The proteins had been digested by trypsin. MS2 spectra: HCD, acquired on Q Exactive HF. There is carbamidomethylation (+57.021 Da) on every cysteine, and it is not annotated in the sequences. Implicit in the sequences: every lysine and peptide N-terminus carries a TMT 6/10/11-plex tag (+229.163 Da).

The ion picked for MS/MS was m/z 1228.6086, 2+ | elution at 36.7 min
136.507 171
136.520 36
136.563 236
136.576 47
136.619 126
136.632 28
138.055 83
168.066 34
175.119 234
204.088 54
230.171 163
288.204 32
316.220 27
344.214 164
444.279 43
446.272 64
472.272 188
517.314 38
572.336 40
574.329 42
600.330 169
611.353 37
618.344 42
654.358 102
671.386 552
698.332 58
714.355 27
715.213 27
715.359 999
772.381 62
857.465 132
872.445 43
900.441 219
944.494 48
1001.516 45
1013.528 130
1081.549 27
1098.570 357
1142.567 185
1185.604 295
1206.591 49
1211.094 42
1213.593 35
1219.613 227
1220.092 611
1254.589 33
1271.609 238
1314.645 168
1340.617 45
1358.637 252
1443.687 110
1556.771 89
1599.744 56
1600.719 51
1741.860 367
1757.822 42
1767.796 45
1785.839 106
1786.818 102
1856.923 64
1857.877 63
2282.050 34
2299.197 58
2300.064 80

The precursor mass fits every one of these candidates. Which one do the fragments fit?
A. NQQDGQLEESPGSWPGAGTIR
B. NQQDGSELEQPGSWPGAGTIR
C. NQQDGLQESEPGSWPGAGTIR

A
Number of matched b and y ions: 27 for A, 20 for B and 24 for C.

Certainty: very high, 99%
Peak assignments:
- y1+, 175.119
- tag ion, 230.171
- y2+, 288.204
- a1+, 316.220
- b1+, 344.214
- a2+, 444.279
- y4+, 446.272
- b2+, 472.272
- y5+, 517.314
- a3+, 572.336
- y6+, 574.329
- b3+, 600.330
- y7-NH3+, 654.358
- y7+, 671.386
- b4-NH3+, 698.332
- b4+, 715.359
- b5+, 772.381
- y8+, 857.465
- a6+, 872.445
- b6+, 900.441
- y9+, 944.494
- y10+, 1001.516
- b7+, 1013.528
- y11-NH3+, 1081.549
- y11+, 1098.570
- b8+, 1142.567
- y12+, 1185.604
- parent-H2O++, 1219.613
- parent-NH3++, 1220.092
- b9-NH3+, 1254.589
- b9+, 1271.609
- y13+, 1314.645
- b10-H2O+, 1340.617
- b10+, 1358.637
- y14+, 1443.687
- y15+, 1556.771
- b13+, 1599.744
- y17+, 1741.860
- a14+, 1757.822
- b14-H2O+, 1767.796
- b14+, 1785.839